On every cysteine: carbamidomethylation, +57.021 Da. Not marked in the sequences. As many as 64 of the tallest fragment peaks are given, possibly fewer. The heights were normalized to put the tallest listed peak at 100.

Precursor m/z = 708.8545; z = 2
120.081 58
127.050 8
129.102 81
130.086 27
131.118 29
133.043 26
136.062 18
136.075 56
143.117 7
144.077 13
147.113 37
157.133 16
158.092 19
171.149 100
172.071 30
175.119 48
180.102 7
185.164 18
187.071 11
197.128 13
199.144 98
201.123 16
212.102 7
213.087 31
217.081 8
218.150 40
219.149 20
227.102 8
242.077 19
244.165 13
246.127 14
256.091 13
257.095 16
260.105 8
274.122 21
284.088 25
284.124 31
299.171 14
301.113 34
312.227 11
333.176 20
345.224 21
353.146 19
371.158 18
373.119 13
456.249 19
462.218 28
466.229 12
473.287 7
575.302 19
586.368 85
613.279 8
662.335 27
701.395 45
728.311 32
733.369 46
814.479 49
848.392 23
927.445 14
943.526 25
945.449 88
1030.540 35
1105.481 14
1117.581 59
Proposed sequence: VVICPDASLEDAK
Estimated probability: 0.99
PTMs: only the fixed ones | Molecular formula: C60H101N15O22S | Mass error: -1.5 ppm | Explained intensity: 44% | Bond coverage: 11 of 12 | Source protein: Parkinson disease protein 7 (PARK7, Q99497) | Protein positions: 50-62 | Order taken from the database: none
Fragment annotation: 147.113 y1; 218.150 y2; 333.176 y3; 462.218 y4; 575.302 y5; 662.335 y6; 733.369 y7; 848.392 y8; 945.449 y9; 1105.481 y10; 199.144 b2; 312.227 b3; 129.102 y1-H2O; 130.086 y1-NH3; 201.123 y2-NH3; 927.445 y9-H2O; 171.149 a2; 284.124 internal PDA; 371.158 internal PDAS; 373.119 internal CPD; 613.279 internal PDASLE; 133.043 Imm-C(cam)

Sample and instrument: Sample source (organism): Homo sapiens. Sample conditions: strain: primary fibroblasts; material: cell pellet; genotype: wild type; time: 0 days of labeling; growth state: confluent quiescent. Peptide fragmentation: HCD.